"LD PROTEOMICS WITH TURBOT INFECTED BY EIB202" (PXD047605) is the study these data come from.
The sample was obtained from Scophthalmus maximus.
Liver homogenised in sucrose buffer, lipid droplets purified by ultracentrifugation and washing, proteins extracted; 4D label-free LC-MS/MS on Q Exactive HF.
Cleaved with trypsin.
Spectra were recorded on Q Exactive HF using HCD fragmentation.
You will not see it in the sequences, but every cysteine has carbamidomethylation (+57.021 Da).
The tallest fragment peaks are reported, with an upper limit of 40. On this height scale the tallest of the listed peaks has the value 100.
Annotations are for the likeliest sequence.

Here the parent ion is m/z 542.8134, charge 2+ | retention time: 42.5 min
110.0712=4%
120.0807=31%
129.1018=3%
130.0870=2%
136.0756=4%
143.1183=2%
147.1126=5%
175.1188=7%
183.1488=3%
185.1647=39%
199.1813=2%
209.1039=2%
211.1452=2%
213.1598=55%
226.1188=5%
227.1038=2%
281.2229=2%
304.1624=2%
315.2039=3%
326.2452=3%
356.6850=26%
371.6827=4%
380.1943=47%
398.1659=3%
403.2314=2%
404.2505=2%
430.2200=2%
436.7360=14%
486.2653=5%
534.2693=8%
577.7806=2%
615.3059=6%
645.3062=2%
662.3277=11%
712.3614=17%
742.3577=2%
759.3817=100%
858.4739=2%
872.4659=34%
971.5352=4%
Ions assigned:
  175.1188 y1 +R
  304.1624 y2 +E
  403.2314 y3 +V
  534.2693 y4 +M
  662.3277 y5 +Q
  759.3817 y6 +P
  380.1943 y6^2+
  872.4659 y7 +L
  436.7360 y7^2+
  971.5352 y8 +V
  213.1598 b2 +LV
  326.2452 b3 +L
  645.3062 y5-17
  742.3577 y6-17
  371.6827 y6-17^2+
  185.1647 a2
  183.1488 int(LP-28)
  211.1452 int(LP)
  226.1188 int(PQ)
Best hit: LVLPQMVER
ID confidence: 0.99
Theoretical neutral mass: 1083.6111 Da